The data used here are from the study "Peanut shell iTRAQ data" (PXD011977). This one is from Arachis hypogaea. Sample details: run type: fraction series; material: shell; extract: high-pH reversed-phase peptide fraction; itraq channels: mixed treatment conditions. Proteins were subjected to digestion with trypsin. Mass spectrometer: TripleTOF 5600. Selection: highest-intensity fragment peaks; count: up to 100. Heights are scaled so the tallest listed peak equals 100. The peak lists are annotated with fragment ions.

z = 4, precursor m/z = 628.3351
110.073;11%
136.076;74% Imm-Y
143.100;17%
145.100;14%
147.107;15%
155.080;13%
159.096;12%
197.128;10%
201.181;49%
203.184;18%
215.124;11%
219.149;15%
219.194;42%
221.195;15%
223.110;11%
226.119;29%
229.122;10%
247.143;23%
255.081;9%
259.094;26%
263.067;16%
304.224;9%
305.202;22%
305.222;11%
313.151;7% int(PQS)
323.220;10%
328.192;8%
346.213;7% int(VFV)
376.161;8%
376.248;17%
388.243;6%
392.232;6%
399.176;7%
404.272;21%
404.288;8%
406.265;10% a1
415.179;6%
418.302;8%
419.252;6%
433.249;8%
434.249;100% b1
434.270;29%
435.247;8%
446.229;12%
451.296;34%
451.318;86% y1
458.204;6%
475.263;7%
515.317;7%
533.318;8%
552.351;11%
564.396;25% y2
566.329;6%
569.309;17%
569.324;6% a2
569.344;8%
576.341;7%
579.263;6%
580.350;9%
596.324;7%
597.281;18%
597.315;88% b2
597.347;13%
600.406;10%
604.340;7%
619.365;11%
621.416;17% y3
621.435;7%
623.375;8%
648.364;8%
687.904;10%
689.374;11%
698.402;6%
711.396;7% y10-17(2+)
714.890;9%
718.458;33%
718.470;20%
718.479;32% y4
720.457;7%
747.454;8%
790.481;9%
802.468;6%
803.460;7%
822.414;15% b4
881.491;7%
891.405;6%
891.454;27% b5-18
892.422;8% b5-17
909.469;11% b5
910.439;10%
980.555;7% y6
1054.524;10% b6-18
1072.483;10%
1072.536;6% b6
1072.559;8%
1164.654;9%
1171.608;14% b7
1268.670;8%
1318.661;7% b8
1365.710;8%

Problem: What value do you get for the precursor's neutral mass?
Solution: Applying (m/z − 1.00728) × 4 yields 2509.311 Da.

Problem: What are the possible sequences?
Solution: (itraq8)-EYPQSYVFVIDM(ox)PGLK(itraq8)
Confidence: 99%

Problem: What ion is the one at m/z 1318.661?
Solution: m/z 1318.661 is labelled b8, which refers to the first 8 residues (EYPQSYVF), charge 1+.

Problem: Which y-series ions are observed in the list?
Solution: y1, y2, y3, y4 and y6.